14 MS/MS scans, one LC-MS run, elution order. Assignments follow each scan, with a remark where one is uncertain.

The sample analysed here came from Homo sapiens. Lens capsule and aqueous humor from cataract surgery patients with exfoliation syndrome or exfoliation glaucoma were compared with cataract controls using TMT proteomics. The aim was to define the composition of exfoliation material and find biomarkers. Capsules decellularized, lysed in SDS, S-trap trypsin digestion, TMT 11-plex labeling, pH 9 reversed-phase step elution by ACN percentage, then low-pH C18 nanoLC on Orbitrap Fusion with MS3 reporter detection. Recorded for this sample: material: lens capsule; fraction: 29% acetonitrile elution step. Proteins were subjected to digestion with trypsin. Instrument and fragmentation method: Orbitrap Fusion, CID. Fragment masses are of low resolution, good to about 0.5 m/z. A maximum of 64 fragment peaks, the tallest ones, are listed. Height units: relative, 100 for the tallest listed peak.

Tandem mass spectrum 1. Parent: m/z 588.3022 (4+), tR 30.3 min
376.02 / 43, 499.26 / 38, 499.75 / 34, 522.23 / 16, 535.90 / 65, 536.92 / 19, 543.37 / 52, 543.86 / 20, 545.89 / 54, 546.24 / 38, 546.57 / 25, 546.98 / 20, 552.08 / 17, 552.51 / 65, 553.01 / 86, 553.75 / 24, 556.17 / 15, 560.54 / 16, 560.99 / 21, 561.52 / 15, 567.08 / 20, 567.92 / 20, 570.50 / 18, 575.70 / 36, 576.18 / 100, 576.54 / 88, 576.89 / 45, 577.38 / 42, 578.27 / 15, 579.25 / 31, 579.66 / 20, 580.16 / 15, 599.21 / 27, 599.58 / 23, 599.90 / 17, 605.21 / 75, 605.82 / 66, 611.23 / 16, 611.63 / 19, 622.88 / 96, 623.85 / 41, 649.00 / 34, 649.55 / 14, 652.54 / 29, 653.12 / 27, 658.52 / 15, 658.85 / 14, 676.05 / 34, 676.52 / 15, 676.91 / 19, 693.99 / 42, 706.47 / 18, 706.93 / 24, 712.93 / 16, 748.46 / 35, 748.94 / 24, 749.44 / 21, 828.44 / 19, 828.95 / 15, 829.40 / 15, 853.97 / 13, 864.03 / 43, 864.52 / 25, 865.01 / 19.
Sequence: [TMT6plex]-C[Carbamidomethyl]K[TMT6plex]PHVC[Carbamidomethyl]GQAC[Carbamidomethyl]ASC[Carbamidomethyl]K[TMT6plex] - 98%
Modified residues: a TMT 6/10/11-plex tag on the N-terminus, carbamidomethylation on C1, a TMT 6/10/11-plex tag on K2, carbamidomethylation on C6, carbamidomethylation on C10, carbamidomethylation on C13 and a TMT 6/10/11-plex tag on K14 | Formula: C88[13C]12H167N26[15N]3O27S4 | Calculated monoisotopic mass: 2349.1783 Da | Protein's organism: Homo sapiens | Measured neutral mass: 2349.180 Da | Specificity: one end was not made by the enzyme | Stretches of unproven order: C1-G7, Q8-A9
Peaks accounted for: 376.02 y1 | 535.90 y2 | 536.92 y2 iso1 | 576.54 b11+++ | 622.88 y3 | 623.85 y3 iso1 | 649.00 b7++ | 693.99 y4 | 748.46 b9++ | 853.97 y5 | 864.03 b11++

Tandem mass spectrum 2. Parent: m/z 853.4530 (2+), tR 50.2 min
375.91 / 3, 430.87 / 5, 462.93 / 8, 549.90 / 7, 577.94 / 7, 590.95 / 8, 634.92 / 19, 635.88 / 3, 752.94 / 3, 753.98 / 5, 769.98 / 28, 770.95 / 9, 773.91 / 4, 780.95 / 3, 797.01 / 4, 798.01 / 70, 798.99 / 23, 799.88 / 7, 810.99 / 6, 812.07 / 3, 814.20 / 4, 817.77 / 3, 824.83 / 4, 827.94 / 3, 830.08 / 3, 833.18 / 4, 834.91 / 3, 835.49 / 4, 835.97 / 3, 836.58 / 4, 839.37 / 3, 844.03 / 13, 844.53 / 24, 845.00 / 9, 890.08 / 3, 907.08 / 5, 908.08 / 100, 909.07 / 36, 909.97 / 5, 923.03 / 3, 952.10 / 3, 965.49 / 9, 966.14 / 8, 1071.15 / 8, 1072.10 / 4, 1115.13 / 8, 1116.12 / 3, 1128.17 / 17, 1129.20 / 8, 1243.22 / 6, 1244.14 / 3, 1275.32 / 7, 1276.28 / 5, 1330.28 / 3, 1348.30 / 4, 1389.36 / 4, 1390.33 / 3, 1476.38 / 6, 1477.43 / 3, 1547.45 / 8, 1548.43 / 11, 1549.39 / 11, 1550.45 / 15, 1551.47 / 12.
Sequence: [TMT6plex]-SNFGYPGYQSK[TMT6plex] - 99%
Modified residues: a TMT 6/10/11-plex tag on the N-terminus and a TMT 6/10/11-plex tag on K11 | Formula: C73[13C]8H118N16[15N]2O22 | Calculated monoisotopic mass: 1704.8877 Da | Protein's organism: Homo sapiens | Measured neutral mass: 1704.891 Da | Specificity: one end was not made by the enzyme | Stretches of unproven order: none
Peaks accounted for: 375.91 y1 | 430.87 b2 | 462.93 y2 | 549.90 a3 | 577.94 b3 | 590.95 y3 | 634.92 b4 | 635.88 b4 iso1 | 753.98 y4 | 769.98 a5 | 780.95 b5-NH3 | 798.01 b5 | 798.99 b5 iso1 | 810.99 y5 | 812.07 y5 iso1 | 844.03 prec-H2O++ | 890.08 y6-H2O | 908.08 y6 | 909.07 y6 iso1 | 952.10 b7 | 1071.15 y7 | 1072.10 y7 iso1 | 1115.13 b8 | 1116.12 b8 iso1 | 1128.17 y8 | 1129.20 y8 iso1 | 1243.22 b9 | 1244.14 b9 iso1 | 1275.32 y9 | 1276.28 y9 iso1 | 1330.28 b10 | 1389.36 y10 | 1390.33 y10 iso1

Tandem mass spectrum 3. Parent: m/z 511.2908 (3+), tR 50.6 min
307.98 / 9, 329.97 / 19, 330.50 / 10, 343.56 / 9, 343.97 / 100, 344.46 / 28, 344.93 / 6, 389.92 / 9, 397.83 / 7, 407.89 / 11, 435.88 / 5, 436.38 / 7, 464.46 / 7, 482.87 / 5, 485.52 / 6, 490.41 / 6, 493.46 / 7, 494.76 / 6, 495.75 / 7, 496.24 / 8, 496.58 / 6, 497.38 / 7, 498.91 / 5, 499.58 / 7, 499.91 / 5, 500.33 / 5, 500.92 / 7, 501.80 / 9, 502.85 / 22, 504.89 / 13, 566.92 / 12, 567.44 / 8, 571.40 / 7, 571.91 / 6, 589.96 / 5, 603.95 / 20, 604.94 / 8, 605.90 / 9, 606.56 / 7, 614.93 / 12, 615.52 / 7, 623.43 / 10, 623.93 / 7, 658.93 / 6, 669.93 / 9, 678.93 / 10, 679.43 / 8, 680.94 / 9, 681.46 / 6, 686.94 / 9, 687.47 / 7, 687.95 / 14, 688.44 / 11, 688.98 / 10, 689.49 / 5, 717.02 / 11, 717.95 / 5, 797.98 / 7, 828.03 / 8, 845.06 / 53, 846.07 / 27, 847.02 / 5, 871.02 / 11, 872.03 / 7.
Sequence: [TMT6plex]-RWDQLTLSQR - 98%
Modified residues: a TMT 6/10/11-plex tag on the N-terminus | Formula: C64[13C]4H111N20[15N]O19 | Calculated monoisotopic mass: 1530.8470 Da | Protein's organism: Homo sapiens | Measured neutral mass: 1530.851 Da | Specificity: one end was not made by the enzyme | Stretches of unproven order: R1-D3
Peaks accounted for: 343.97 b3++ | 389.92 y3 | 407.89 b4++ | 464.46 b5++ | 502.85 y4 | 603.95 y5 | 604.94 y5 iso1 | 614.93 b8++ | 669.93 b3-NH3 or b9-H2O++ | 678.93 b9++ | 686.94 b3 | 717.02 y6 | 717.95 y6 iso1 | 845.06 y7 | 846.07 y7 iso1

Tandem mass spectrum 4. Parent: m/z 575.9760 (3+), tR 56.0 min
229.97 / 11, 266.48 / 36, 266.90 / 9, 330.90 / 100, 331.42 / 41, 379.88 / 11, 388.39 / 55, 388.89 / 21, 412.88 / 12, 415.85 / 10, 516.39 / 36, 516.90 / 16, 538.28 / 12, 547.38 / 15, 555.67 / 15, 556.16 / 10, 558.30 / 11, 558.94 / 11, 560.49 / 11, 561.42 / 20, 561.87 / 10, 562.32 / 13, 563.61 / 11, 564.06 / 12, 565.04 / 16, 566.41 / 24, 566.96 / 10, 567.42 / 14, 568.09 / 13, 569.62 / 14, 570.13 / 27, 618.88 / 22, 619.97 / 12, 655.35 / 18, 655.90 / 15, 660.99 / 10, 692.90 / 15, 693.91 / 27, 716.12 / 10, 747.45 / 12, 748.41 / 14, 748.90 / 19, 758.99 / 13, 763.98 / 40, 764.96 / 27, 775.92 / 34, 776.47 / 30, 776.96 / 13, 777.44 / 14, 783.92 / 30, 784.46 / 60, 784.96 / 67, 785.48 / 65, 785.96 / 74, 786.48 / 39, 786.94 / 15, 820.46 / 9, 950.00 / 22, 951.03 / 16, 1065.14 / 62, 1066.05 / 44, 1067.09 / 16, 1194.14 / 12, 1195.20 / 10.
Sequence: [TMT6plex]-WYN[Deamidated]AWNEK[TMT6plex]R - 55%; alternatively [TMT6plex]-WYNAWN[Deamidated]EK[TMT6plex]R - 35%
These differ only in where the modification sits.
Protein's organism: Homo sapiens | Measured neutral mass: 1724.906 Da
Peaks accounted for for the first candidate: 266.48 y2++ | 330.90 y3++ | 388.39 y4++ | 415.85 b1 | 516.39 y6++ | 655.90 y8++ | 660.99 y3 | 693.91 b3 | 775.92 b8++ | 1065.14 b6 | 1066.05 b6 iso1 | 1194.14 b7 | 1195.20 b7 iso1

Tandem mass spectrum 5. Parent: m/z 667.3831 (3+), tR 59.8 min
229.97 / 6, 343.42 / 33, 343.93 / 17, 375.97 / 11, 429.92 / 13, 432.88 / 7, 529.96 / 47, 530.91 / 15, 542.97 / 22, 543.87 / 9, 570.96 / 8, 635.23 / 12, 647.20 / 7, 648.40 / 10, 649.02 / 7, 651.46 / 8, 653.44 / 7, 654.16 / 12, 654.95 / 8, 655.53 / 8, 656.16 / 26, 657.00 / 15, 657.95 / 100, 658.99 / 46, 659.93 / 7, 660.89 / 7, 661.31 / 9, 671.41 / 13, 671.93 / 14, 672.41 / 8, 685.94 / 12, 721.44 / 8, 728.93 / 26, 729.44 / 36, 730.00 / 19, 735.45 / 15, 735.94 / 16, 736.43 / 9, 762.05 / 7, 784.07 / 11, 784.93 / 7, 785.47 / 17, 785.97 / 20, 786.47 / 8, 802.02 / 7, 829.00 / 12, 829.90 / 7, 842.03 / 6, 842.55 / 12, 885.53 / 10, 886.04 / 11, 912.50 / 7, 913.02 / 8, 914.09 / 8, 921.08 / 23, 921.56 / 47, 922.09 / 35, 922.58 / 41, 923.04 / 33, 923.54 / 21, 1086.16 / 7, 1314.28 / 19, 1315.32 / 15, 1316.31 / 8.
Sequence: [TMT6plex]-SIIN[Deamidated]GNWAIDRPGK[TMT6plex] - 75%; alternatively [TMT6plex]-SIINGN[Deamidated]WAIDRPGK[TMT6plex] - 20%
These differ only in where the modification sits.
Protein's organism: Homo sapiens | Measured neutral mass: 1999.127 Da
Peaks accounted for for the first candidate: 343.42 y4++ | 375.97 y1 | 429.92 b2 | 432.88 y2 | 529.96 y3 | 530.91 y3 iso1 | 542.97 b3 | 543.87 b3 iso1 | 657.95 b4 or b10++ | 661.31 prec-H2O+++ | 671.93 y10++ | 729.44 y11++ | 735.94 b11++ | 784.07 b12++ or y5-NH3 | 785.97 y12++ | 829.00 b6 | 829.90 b6 iso1 | 842.55 y13++ | 914.09 y6 | 1086.16 b8 | 1314.28 b10 | 1315.32 b10 iso1

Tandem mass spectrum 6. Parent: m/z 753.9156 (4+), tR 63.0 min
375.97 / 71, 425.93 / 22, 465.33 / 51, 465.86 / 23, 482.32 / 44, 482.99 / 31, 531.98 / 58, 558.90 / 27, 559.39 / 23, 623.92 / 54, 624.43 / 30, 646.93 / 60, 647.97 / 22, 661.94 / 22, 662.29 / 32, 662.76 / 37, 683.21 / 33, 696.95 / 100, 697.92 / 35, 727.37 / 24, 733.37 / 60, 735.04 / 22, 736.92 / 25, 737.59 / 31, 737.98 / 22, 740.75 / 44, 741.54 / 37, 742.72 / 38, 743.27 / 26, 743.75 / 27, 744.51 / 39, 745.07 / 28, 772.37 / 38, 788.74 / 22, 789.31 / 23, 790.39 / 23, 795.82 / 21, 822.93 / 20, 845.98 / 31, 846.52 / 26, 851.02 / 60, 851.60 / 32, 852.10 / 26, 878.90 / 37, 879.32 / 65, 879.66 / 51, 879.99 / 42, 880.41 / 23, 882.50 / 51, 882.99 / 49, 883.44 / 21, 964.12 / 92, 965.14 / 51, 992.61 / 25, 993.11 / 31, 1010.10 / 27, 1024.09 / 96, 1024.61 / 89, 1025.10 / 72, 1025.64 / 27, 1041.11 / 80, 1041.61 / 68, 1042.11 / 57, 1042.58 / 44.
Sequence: no confident match
Measured neutral mass: 3011.633 Da

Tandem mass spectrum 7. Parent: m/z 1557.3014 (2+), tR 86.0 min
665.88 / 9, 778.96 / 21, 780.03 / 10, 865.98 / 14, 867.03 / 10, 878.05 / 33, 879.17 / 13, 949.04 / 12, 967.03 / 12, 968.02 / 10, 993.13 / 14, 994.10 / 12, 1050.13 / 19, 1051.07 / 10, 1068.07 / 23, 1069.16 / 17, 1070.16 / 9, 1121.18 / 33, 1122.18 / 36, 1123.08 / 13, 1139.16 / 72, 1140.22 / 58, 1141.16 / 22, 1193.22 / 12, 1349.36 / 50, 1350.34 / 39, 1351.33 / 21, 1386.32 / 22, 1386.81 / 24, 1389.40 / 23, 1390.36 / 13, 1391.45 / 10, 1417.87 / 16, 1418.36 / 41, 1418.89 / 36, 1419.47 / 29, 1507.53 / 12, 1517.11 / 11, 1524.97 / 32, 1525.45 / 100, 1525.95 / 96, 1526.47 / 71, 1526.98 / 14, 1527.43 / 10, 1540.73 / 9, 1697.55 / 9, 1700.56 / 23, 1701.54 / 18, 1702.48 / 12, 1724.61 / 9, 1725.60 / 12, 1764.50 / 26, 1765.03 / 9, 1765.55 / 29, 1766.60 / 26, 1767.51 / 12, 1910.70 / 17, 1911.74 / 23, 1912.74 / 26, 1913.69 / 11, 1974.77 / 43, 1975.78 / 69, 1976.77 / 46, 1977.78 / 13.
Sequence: [TMT6plex]-SYWLSTTAPLPM[Oxidation]MPVAEDEIK[TMT6plex]PY - 45%; alternatively [TMT6plex]-SYWLSTTAPLPMM[Oxidation]PVAEDEIK[TMT6plex]PY - 45%; alternatively [TMT6plex]-SYWLSTTAPLP[Oxidation]MMPVAEDEIK[TMT6plex]PY - 10%
These differ only in where the modification sits.
Protein's organism: Homo sapiens | Measured neutral mass: 3112.588 Da
Peaks accounted for for the first candidate: 665.88 b3 | 778.96 b4 | 780.03 b4 iso1 | 865.98 b5 | 878.05 y5 | 879.17 y5 iso1 | 949.04 b6-H2O | 967.03 b6 | 993.13 y6 | 1050.13 b7-H2O | 1051.07 b7-H2O iso1 | 1068.07 b7 | 1069.16 b7 iso1 | 1121.18 b8-H2O | 1122.18 y7 | 1123.08 y7 iso1 | 1139.16 b8 | 1140.22 b8 iso1 | 1193.22 y8 | 1349.36 b10 | 1350.34 b10 iso1 | 1389.40 y10 | 1390.36 y10 iso1 | 1724.61 b13 | 1764.50 y13 | 1974.77 y15

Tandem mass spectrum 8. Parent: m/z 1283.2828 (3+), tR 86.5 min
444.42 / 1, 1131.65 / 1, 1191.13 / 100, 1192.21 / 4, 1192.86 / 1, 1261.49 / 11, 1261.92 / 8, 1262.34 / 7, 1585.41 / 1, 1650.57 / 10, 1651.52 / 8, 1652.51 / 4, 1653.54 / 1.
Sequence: [TMT6plex]-NDYSYWLSTPEPMPMSM[Oxidation]APITGEN[Deamidated]IRPFISR via the M+1 peak - 25%; alternatively [TMT6plex]-N[Deamidated]DYSYWLSTPEPMPMSM[Oxidation]APITGEN[Deamidated]IRPFISR - 5%; alternatively [TMT6plex]-N[Deamidated]DYSYWLSTPEPM[Oxidation]PMSMAPITGEN[Deamidated]IRPFISR - 5%
Measured neutral mass: 3846.827 Da (M+1 peak)
Peaks accounted for for the first candidate: none

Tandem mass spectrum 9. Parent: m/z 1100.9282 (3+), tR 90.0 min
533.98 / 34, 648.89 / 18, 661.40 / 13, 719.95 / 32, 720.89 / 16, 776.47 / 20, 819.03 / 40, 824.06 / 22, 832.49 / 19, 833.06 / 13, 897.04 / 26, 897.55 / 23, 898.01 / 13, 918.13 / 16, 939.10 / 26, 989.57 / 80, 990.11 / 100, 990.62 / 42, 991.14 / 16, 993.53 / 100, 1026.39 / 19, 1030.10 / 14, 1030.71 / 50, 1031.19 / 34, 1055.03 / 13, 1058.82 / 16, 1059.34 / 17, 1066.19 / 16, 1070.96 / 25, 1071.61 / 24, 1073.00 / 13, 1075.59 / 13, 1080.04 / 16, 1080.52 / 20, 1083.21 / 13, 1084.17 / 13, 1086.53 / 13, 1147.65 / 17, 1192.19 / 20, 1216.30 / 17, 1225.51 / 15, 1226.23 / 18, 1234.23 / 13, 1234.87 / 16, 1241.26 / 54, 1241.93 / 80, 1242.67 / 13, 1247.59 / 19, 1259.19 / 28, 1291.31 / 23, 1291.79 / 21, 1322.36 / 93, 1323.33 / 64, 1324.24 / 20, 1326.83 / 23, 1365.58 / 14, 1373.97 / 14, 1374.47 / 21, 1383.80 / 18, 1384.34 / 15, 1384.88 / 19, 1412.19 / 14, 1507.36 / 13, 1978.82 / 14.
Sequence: [TMT6plex]-LLRPN[Deamidated]DAELLWLEGQPC[Carbamidomethyl]FVVADASK[TMT6plex] - 80%
Measured neutral mass: 3299.763 Da
Peaks accounted for: 533.98 y3 | 648.89 y4 | 661.40 y10++ | 719.95 y5 | 720.89 y5 iso1 | 819.03 y6 | 824.06 b5 | 832.49 b12++ | 897.04 b13++ | 918.13 y7 | 939.10 b6 | 990.11 b15++ | 1192.19 b18++ | 1225.51 y9 | 1234.23 b9-H2O | 1241.93 b19++ | 1291.31 b20++ | 1322.36 y10 | 1323.33 y10 iso1 | 1326.83 b21++ | 1365.58 b10 | 1383.80 b22++ | 1507.36 y12 | 1978.82 b15

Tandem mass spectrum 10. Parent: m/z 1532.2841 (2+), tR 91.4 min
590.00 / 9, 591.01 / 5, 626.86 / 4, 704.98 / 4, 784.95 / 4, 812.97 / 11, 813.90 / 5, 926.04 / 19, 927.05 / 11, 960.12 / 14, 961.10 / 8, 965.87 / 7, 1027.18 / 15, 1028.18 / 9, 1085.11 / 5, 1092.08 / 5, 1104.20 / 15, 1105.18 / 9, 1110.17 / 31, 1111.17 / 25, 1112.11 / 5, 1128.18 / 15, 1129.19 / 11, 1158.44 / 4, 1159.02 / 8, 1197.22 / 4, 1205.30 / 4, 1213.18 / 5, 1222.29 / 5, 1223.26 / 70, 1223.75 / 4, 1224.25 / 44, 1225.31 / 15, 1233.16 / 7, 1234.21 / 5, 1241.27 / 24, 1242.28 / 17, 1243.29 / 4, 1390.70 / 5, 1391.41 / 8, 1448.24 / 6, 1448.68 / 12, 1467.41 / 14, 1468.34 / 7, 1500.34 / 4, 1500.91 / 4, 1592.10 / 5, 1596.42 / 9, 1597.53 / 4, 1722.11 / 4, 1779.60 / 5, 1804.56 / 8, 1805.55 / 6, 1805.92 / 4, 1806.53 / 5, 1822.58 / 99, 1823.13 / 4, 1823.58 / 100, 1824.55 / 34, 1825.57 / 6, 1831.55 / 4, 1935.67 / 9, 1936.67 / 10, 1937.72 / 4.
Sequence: [TMT6plex]-YSFWLTTIPEQ[Deamidated]SFQ[Deamidated]GSPSADTLK[TMT6plex] - 85%
Modified residues: a TMT 6/10/11-plex tag on the N-terminus, deamidation on Q11, deamidation on Q14 and a TMT 6/10/11-plex tag on K23 | Formula: C136[13C]8H213N27[15N]2O44 | Calculated monoisotopic mass: 3062.5530 Da | Protein's organism: Homo sapiens | Measured neutral mass: 3062.554 Da | Stretches of unproven order: Y1-F3, P9-F13, G15-S16, P17-A19, T21-K23
Peaks accounted for: 590.00 y3 | 626.86 b3 | 704.98 y4 | 784.95 a4 | 812.97 b4 | 813.90 b4 iso1 | 926.04 b5 | 927.05 b5 iso1 | 960.12 y7 | 961.10 y7 iso1 | 1027.18 b6 | 1028.18 b6 iso1 | 1104.20 y9 | 1105.18 y9 iso1 | 1110.17 b7-H2O | 1111.17 b7-H2O iso1 | 1128.18 b7 | 1129.19 b7 iso1 | 1223.26 b8-H2O | 1233.16 y10 | 1234.21 y10 iso1 | 1241.27 b8 | 1242.28 b8 iso1 | 1467.41 b10 or y12 | 1596.42 y13 or b11 | 1804.56 y15-H2O | 1822.58 y15 | 1935.67 y16 | 1936.67 y16 iso1

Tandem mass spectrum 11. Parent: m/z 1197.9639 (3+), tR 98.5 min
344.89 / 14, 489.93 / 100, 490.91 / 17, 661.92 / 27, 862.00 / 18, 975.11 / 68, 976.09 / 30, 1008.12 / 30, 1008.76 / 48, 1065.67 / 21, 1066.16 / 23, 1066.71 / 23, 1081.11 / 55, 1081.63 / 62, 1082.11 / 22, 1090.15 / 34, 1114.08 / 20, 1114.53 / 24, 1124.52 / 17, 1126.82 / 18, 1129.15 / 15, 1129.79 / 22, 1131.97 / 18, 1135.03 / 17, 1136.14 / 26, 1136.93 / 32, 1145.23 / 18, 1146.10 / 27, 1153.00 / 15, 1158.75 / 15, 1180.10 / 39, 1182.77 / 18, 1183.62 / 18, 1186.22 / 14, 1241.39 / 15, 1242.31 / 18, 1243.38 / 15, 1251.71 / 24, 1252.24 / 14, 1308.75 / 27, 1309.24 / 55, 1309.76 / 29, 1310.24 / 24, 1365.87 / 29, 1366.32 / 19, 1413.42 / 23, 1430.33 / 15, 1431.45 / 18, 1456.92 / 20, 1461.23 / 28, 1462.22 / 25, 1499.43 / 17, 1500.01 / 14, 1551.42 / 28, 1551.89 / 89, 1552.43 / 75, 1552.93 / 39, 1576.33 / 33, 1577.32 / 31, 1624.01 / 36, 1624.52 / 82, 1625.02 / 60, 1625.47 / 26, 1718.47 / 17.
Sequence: [TMT6plex]-N[Deamidated]YSPYYNTIDDLK[TMT6plex]DQIVDLTVGN[Deamidated]NK[TMT6plex] - 60%; alternatively [TMT6plex]-NYSPYYN[Deamidated]TIDDLK[TMT6plex]DQIVDLTVGN[Deamidated]NK[TMT6plex] - 20%; alternatively [TMT6plex]-NYSPYYNTIDDLK[TMT6plex]DQ[Deamidated]IVDLTVGN[Deamidated]NK[TMT6plex] - 5%
These differ only in where the modification sits.
Protein's organism: Homo sapiens | Measured neutral mass: 3590.870 Da
Peaks accounted for for the first candidate: 344.89 b1 | 489.93 y2 | 661.92 y4 | 862.00 y6 | 975.11 y7 | 976.09 y7 iso1 | 1008.76 y14++ | 1066.16 y15++ | 1081.63 b14++ | 1090.15 y8 | 1145.23 b15++ | 1180.10 y17++ | 1242.31 b17-H2O++ | 1251.71 b17++ | 1309.24 b18++ | 1365.87 b19++ | 1413.42 y11-NH3 | 1430.33 y11 | 1461.23 b10 | 1462.22 b10 iso1 | 1499.43 y22++ | 1551.89 b23++ | 1576.33 b11 | 1577.32 b11 iso1 | 1624.52 y24++

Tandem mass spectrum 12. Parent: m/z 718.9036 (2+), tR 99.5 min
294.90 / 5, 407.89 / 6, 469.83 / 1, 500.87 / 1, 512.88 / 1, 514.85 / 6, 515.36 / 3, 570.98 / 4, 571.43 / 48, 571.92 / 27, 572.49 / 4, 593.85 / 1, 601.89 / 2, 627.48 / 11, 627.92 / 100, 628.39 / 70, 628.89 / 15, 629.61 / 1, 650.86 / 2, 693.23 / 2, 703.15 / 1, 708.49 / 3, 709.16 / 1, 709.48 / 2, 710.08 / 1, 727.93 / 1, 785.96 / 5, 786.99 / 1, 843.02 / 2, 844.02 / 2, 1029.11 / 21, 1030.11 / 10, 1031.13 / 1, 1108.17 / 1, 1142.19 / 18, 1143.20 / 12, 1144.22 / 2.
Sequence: [TMT6plex]-VTGDLAGWIIY - 85%
Modified residues: a TMT 6/10/11-plex tag on the N-terminus | Formula: C66[13C]4H106N13[15N]O18 | Calculated monoisotopic mass: 1435.7914 Da | Protein's organism: Homo sapiens | Measured neutral mass: 1435.793 Da | Specificity: one end was not made by the enzyme | Stretches of unproven order: V1-A6, I10-Y11
Peaks accounted for: 294.90 y2 | 407.89 y3 | 785.96 b6 | 786.99 b6 iso1 | 843.02 b7 | 1029.11 b8 | 1030.11 b8 iso1 | 1142.19 b9 | 1143.20 b9 iso1

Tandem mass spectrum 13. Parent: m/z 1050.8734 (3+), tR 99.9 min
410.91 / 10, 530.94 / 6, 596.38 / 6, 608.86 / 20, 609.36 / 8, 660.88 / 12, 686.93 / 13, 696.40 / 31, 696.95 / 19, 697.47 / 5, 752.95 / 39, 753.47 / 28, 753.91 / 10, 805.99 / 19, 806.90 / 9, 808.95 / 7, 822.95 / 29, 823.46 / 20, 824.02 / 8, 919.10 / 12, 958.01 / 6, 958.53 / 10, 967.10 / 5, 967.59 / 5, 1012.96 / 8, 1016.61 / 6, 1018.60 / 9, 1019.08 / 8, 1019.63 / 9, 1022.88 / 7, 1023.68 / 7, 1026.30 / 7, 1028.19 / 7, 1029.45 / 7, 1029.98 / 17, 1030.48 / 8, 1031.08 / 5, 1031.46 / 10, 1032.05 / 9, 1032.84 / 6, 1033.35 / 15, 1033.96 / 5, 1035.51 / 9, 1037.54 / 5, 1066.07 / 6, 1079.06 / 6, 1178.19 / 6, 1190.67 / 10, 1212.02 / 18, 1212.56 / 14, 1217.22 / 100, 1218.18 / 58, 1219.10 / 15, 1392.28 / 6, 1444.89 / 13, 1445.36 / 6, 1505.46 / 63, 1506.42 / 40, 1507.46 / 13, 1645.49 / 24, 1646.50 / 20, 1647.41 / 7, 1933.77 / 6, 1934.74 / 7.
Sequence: [TMT6plex]-GTEAVGSTFLEAIPMSLPPDVEFNRPF - 85%
Modified residues: a TMT 6/10/11-plex tag on the N-terminus | Formula: C141[13C]4H221N32[15N]O43S | Calculated monoisotopic mass: 3149.5946 Da | Protein's organism: Bos taurus | Measured neutral mass: 3149.598 Da | Specificity: one end was not made by the enzyme | Stretches of unproven order: G1-V5, G6-A12, P14-L17, P18-V21, E22-R25, P26-F27
Peaks accounted for: 609.36 y10++ | 686.93 b5 | 752.95 b13++ | 808.95 y6 | 822.95 y14++ | 958.53 b17-H2O++ | 967.10 b17++ | 1217.22 y10 | 1218.18 y10 iso1 | 1392.28 b12 | 1444.89 b25++ | 1505.46 b13 | 1506.42 b13 iso1 | 1645.49 y14 | 1646.50 y14 iso1 | 1933.77 b17 | 1934.74 b17 iso1

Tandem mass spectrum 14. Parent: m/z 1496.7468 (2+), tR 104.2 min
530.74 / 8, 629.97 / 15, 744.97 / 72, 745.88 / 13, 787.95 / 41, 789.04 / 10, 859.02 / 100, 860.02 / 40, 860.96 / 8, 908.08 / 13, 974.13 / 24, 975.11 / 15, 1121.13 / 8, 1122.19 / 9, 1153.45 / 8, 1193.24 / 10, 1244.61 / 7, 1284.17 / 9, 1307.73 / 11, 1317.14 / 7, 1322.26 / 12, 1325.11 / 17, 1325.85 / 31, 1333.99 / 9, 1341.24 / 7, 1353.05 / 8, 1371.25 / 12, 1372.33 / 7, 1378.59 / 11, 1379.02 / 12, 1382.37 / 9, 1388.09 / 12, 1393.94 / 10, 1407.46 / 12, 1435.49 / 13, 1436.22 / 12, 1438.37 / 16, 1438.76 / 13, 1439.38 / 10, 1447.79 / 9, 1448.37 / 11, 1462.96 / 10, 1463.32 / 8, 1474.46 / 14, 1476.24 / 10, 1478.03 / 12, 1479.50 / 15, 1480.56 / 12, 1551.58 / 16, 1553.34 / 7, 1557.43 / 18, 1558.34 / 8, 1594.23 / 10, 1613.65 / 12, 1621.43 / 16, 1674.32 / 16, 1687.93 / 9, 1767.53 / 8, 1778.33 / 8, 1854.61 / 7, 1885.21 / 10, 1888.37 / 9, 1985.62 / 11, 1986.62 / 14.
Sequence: [TMT6plex]-MVAVN[Deamidated]YVGEELWSYFN[Deamidated]APWEK[TMT6plex] - 95%
Modified residues: a TMT 6/10/11-plex tag on the N-terminus, deamidation on N5, deamidation on N16 and a TMT 6/10/11-plex tag on K21 | Formula: C136[13C]8H204N26[15N]2O39S | Calculated monoisotopic mass: 2991.4770 Da | Protein's organism: Homo sapiens | Measured neutral mass: 2991.479 Da | Stretches of unproven order: M1-V4, G8-E9, P18-K21
Peaks accounted for: 629.97 b4 | 744.97 b5 | 745.88 b5 iso1 | 787.95 y4 | 789.04 y4 iso1 | 859.02 y5 | 860.02 y5 iso1 | 908.08 b6 | 974.13 y6 | 975.11 y6 iso1 | 1121.13 y7 | 1193.24 b9 | 1284.17 y8 | 1322.26 b10 | 1371.25 y9 | 1372.33 y9 iso1 | 1435.49 b11 | 1557.43 y10 | 1558.34 y10 iso1 | 1621.43 b12 | 1854.61 b14-NH3 | 1985.62 y14 | 1986.62 y14 iso1